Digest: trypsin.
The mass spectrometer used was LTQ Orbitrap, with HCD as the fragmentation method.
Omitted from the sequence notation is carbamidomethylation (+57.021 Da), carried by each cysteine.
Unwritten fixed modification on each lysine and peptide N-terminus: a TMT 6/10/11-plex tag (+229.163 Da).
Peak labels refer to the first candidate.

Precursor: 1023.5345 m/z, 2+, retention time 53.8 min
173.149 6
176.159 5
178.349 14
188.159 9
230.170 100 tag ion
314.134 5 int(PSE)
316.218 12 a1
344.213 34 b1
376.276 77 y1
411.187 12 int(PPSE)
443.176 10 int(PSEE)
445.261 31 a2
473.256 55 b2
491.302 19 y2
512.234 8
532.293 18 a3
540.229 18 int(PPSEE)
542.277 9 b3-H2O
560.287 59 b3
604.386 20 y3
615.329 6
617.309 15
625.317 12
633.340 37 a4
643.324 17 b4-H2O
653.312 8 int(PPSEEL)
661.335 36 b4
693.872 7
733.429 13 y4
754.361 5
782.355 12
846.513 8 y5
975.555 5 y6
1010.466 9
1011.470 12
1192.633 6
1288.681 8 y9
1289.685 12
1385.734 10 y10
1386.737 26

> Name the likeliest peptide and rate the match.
{"NESTPPSEELELDK": "99%"}

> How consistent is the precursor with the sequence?
Expected m/z 1023.5358; deviation -1.3 ppm.